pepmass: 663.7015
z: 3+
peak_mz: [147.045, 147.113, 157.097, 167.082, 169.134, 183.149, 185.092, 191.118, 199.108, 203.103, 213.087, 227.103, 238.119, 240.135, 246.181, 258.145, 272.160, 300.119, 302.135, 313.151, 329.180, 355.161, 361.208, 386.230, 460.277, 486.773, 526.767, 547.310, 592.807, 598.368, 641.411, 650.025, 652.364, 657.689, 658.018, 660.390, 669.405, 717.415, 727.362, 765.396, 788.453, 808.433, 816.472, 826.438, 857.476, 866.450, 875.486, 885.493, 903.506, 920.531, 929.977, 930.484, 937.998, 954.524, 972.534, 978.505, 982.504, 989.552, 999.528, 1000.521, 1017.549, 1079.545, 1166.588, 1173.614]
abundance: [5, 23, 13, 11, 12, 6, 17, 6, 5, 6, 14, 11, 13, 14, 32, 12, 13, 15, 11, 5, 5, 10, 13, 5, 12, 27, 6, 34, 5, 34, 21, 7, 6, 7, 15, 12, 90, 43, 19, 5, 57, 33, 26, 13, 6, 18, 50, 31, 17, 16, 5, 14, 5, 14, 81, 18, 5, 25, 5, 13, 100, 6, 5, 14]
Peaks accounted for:
147.113 → y1 +K
246.181 → y2 +V
361.208 → y3 +D
460.277 → y4 +V
547.310 → y5 +S
660.390 → y6 +I
717.415 → y7 +G
788.453 → y8 +A
875.486 → y9 +S
972.534 → y10 +P
486.773 → y10++
1173.614 → y12 +SN
598.368 → b5
669.405 → b6 +A
816.472 → b7 +F
903.506 → b8 +S
1017.549 → b9 +N
857.476 → y9-H2O
954.524 → y10-H2O
885.493 → b8-H2O
1000.521 → b9-NH3
592.807 → b11-NH3++
641.411 → a6
989.552 → a9
657.689 → parent-H2O+++
658.018 → parent-NH3+++
157.097 → int(PS-CO)
167.082 → int(PS-H2O)
185.092 → int(PS)
240.135 → int(GIS-H2O)
258.145 → int(GIS)
302.135 → int(SVD)
313.151 → int(PSAG)
329.180 → int(SLQ)
Suggested sequence: LRSLQAFSNPSAGISVDVK
Confidence: 90%
Chemical formula: C87H145N25O28 | Cleavages seen: 14 of 18 | From protein: 5'-3' exonuclease PLD4 (Pld4, Q8BG07) | Protein's organism: Mus musculus | Residues the ladder does not order: L1-Q5

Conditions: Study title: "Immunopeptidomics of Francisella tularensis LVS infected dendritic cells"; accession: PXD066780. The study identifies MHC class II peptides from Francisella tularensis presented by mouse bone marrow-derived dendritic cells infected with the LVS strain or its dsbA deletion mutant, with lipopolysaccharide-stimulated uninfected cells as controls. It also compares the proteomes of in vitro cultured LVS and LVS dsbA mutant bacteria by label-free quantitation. MHC-II (I-Ab) complexes were immunoprecipitated with Y-3P antibody, acid-eluted and cleaned by SCX and C18 solid-phase extraction. Bacterial pellets were lysed in SDC and digested with Lys-C/trypsin. Nano-LC C18 reversed phase with positive-mode HCD DDA on a Q Exactive. Protease treatment was omitted before the peptides were measured. Instrument of acquisition: Q Exactive.